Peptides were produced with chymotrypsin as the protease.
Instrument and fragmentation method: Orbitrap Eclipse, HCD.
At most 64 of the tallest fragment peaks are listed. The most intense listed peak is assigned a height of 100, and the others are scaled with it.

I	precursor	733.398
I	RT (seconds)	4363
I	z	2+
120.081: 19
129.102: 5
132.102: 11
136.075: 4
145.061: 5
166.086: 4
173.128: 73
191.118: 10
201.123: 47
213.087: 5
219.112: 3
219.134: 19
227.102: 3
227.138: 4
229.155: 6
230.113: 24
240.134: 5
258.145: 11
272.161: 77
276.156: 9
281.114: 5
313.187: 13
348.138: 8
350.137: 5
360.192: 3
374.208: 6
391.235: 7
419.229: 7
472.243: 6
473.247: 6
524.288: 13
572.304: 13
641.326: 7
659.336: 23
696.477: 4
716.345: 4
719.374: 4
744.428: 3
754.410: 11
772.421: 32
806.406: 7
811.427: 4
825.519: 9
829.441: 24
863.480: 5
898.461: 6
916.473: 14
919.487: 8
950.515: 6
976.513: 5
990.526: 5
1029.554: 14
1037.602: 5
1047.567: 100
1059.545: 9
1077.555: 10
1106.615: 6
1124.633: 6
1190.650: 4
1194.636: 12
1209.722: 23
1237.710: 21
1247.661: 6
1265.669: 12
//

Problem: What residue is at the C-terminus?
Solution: L/I, that is, leucine or isoleucine.

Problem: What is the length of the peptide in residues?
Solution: Its length is 15 residues.

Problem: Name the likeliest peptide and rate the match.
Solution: SIAFPSKTSASIGSL
ID confidence: 99%
Not ruled out: -

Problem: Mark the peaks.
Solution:
- y11, 1047.567
- b3, 272.161
- a2, 173.128
- b2, 201.123
- b14-NH3++, 659.336
- y2, 219.134
- imm F, 120.081
- y11-H2O, 1029.554
- int PSK, 313.187
- int PSKTSA, 572.304
- y11++, 524.288
- y13, 1265.669
- y12, 1194.636
- y3-H2O, 258.145
- y1, 132.102
- b11, 1077.555
- int AF-CO, 191.118
- b11-H2O, 1059.545
- y3, 276.156
- b9, 919.487
- a4, 391.235
- b4, 419.229
- y10, 950.515
- b13, 1247.661
- b10, 990.526
- int GS, 145.061
- y9, 863.480
- b12, 1190.650
- int AF, 219.112

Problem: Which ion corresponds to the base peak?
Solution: At m/z 1047.567: y11, corresponding to the last 11 residues (PSKTSASIGSL), charge 1+.

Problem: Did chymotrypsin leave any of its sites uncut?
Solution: None present.